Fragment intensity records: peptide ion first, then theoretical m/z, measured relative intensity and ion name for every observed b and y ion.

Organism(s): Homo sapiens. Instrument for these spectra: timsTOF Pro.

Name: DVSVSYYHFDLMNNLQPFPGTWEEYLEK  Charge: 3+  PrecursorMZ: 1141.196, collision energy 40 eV
626.298 / 81 y10^2
681.345 / 66 y5
748.359 / 100 y12^2
810.388 / 52 y6
812.388 / 75 y13^2
843.367 / 68 b14^2
899.909 / 88 b15^2
925.952 / 60 y15^2
963.938 / 56 b16^2
1012.465 / 37 b17^2
1085.999 / 57 b18^2
1097.515 / 58 y8
1105.035 / 65 y18^2
1134.525 / 48 b19^2
1154.536 / 44 y9
1251.589 / 40 y10
1326.600 / 34 b11
1495.710 / 25 y12

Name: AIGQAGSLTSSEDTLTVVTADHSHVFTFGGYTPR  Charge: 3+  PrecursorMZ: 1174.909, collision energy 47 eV
370.208 / 100 b4
441.246 / 85 b5
449.725 / 21 y8^2
536.283 / 60 y4
585.299 / 72 b7
650.326 / 90 y6
698.383 / 87 b8
799.431 / 77 b9
846.400 / 96 y15^2
886.463 / 27 b10
946.458 / 85 y17^2
995.992 / 66 y18^2
1045.510 / 50 y9
1153.582 / 72 y21^2
1319.133 / 42 y24^2
1362.649 / 51 y25^2
1363.667 / 62 b27^2
1413.172 / 65 y26^2
1431.696 / 24 b15

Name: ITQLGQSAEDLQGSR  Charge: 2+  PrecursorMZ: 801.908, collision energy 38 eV
319.172 / 60 y3
343.198 / 100 b3
447.231 / 42 y4
456.282 / 32 b4
513.303 / 52 b5
560.315 / 52 y5
675.342 / 29 y6
728.394 / 51 b7
799.431 / 15 b8
804.385 / 10 y7
875.422 / 60 y8
962.454 / 24 y9
1090.512 / 22 y10
1147.534 / 43 y11
1156.584 / 32 b11
1260.618 / 53 y12

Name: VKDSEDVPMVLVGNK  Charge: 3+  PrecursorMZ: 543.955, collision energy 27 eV
417.246 / 47 y4
429.249 / 49 y8^2
435.714 / 72 b8^2
530.330 / 55 y5
559.272 / 24 b5
629.398 / 32 y6
674.299 / 100 b6
760.439 / 25 y7
773.368 / 87 b7
857.491 / 43 y8
1001.461 / 77 b9

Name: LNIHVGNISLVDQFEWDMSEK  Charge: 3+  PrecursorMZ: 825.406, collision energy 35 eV
341.218 / 51 b3
363.187 / 60 y3
431.251 / 82 b8^2
474.767 / 88 b9^2
494.228 / 51 y4
609.255 / 68 y5
702.386 / 29 b13^2
748.410 / 80 b7
795.334 / 100 y6
861.494 / 26 b8
920.925 / 78 y15^2
924.377 / 6 y7
948.526 / 32 b9
1061.610 / 61 b10
1071.445 / 32 y8
1100.031 / 64 b19^2
1275.706 / 43 b12
1314.531 / 6 y10

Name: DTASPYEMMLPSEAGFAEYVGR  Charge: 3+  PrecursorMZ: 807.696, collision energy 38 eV
288.119 / 83 b3
375.151 / 62 b4
494.272 / 45 y4
623.315 / 69 y5
635.267 / 42 b6
641.807 / 82 y12^2
694.352 / 48 y6
698.349 / 68 y13^2
764.310 / 61 b7
829.389 / 41 y15^2
841.420 / 38 y7
895.350 / 26 b8
898.442 / 100 y8
969.479 / 70 y9
1023.969 / 83 y18^2
1026.391 / 71 b9
1098.521 / 46 y10
1139.475 / 33 b10
1185.553 / 42 y11
1282.606 / 72 y12

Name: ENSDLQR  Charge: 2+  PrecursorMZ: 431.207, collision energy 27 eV
303.178 / 35 y2
416.262 / 68 y3
531.289 / 100 y4
618.321 / 63 y5
732.363 / 18 y6

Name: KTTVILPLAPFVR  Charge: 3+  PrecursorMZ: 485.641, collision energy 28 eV
274.187 / 40 y2
331.198 / 49 b3
421.256 / 25 y3
430.266 / 46 b4
518.309 / 100 y4
543.350 / 25 b5
589.346 / 31 y5
656.434 / 32 b6
702.430 / 33 y6
799.482 / 50 y7
866.571 / 36 b8
937.608 / 10 b9

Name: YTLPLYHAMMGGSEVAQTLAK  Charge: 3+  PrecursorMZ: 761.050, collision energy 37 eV
265.118 / 43 b2
331.234 / 33 y3
378.202 / 70 b3
475.255 / 10 b4
560.340 / 25 y5
631.377 / 80 y6
730.446 / 60 y7
765.874 / 41 y15^2
847.405 / 50 y16^2
859.488 / 21 y8
888.461 / 51 b7
946.520 / 76 y9
952.474 / 90 y18^2
959.499 / 30 b8
1003.542 / 21 y10
1009.016 / 100 y19^2
1060.563 / 4 y11
1191.604 / 44 y12
1393.681 / 16 y14

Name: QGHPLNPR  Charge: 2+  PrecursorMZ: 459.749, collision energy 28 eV
272.172 / 72 y2
323.146 / 12 b3
499.299 / 88 y4
596.352 / 100 y5
647.326 / 61 b6
733.410 / 75 y6

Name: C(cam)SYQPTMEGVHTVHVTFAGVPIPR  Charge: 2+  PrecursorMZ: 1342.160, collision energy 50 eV
411.133 / 86 b3
482.309 / 84 y4
638.398 / 89 y6
868.333 / 81 b7
957.552 / 53 y9
1193.679 / 47 y11
1290.524 / 100 b11
1490.640 / 78 b13

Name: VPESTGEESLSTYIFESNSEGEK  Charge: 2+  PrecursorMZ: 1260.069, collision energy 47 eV
326.171 / 100 b3
514.251 / 93 b5
549.251 / 61 y5
663.294 / 80 y6
1026.438 / 56 y9

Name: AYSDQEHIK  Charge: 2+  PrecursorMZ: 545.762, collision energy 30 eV
437.167 / 44 b4
526.298 / 81 y4
654.357 / 100 y5
769.384 / 72 y6
856.416 / 65 y7
1019.479 / 43 y8

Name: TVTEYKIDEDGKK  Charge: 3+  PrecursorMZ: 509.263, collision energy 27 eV
466.756 / 46 y8^2
475.745 / 100 b8^2
548.288 / 64 y9^2
576.299 / 33 y5
626.291 / 13 b11^2
663.333 / 54 y11^2
691.326 / 38 y6
712.867 / 40 y12^2
804.410 / 56 y7
932.505 / 75 y8
1095.568 / 41 y9
1224.611 / 19 y10